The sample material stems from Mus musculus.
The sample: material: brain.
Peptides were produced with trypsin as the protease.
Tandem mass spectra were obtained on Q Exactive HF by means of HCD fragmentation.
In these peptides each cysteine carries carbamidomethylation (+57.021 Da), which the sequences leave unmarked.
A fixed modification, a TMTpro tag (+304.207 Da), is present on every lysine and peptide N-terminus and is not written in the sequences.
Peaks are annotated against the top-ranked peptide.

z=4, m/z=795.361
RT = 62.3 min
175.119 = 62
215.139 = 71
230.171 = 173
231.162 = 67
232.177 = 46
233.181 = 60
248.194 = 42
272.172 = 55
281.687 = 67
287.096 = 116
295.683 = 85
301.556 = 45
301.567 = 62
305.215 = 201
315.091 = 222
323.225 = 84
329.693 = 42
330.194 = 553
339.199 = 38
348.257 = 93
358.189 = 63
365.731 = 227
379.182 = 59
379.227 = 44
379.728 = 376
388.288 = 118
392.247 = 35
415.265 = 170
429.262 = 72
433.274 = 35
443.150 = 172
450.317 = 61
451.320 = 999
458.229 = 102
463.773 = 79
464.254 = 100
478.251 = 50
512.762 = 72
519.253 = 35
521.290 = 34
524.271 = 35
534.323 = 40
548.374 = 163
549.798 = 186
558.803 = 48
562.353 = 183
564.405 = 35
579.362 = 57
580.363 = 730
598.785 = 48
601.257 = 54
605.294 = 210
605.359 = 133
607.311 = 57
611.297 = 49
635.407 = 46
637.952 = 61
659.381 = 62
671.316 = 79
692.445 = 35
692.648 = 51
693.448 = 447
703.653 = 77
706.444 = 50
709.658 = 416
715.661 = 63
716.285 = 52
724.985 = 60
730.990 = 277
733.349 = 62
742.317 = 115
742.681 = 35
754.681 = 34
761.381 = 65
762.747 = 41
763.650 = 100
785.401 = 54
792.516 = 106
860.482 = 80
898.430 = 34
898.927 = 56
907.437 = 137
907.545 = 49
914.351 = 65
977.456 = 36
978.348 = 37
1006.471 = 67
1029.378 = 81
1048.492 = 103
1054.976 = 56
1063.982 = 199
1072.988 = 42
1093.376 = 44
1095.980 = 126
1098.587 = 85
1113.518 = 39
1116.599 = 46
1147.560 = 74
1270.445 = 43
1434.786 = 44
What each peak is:
y1: 451.320
y2: 580.363
y3: 693.448
y4: 792.516
y5: 907.545
b1(2+): 231.162
b2(2+): 295.683
b3(2+): 379.182
b5(2+): 478.251
y2-H2O: 562.353
b3-H3PO4: 659.381
b3-H3PO4(2+): 330.194
b4-H3PO4(2+): 379.728
b5-H3PO4(2+): 429.262
b6-H3PO4(2+): 512.762
b8-H3PO4(2+): 598.785
cleaved tag: 305.215
Best match: RES[Phospho]VVS[Phospho]GDDRAEEDM[Oxidation]DDVLEK
Conf.: 0.99
Formula: C111[13C]14H208N30[15N]4O55P2S
Explained intensity: 38%
Backbone bonds with an ion: 9 of 20
Observed mass: 3177.415 Da